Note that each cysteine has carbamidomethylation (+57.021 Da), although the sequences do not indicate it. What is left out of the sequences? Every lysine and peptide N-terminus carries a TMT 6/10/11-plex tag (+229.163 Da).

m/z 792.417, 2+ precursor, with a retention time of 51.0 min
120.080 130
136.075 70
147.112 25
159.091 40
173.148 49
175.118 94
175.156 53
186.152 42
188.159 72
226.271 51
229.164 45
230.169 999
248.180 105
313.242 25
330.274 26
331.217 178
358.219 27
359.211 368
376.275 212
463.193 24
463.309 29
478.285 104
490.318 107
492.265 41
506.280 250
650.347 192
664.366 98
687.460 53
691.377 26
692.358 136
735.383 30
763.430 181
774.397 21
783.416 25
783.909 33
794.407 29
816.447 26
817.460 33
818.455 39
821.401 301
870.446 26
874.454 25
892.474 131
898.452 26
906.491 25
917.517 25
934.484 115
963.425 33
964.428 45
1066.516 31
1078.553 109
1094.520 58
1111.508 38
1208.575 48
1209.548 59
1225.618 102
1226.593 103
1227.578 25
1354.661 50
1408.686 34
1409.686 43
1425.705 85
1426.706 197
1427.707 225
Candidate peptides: {"EFWELCNK": 0.99}
Modified residues: only the fixed ones | Formula: C67[13C]8H112N14[15N]2O19S | Bond coverage: 7 of 7 | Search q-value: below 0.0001 | Organism: Homo sapiens | Neutral mass: 1582.819 Da
Matched peaks:
m/z 120.080: immonium F
m/z 159.091: immonium W
m/z 230.169: cleaved tag
m/z 331.217: a1
m/z 359.211: b1
m/z 376.275: y1
m/z 463.193: int. FWE
m/z 478.285: a2
m/z 490.318: y2
m/z 506.280: b2
m/z 650.347: y3
m/z 664.366: a3
m/z 692.358: b3
m/z 763.430: y4
m/z 783.416: prec-H2O^2
m/z 783.909: prec-NH3^2
m/z 821.401: b4
m/z 892.474: y5
m/z 906.491: a5
m/z 934.484: b5
m/z 1066.516: a6
m/z 1078.553: y6
m/z 1094.520: b6
m/z 1225.618: y7

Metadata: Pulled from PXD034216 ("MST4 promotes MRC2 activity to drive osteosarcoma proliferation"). The sample is from Homo sapiens. Sample conditions: strain: SaOS-2; material: osteosarcoma cells; tmt mix: MST4 overexpression and empty vector control, three replicates each. Digested with trypsin. Data were collected with HCD fragmentation on Orbitrap Fusion.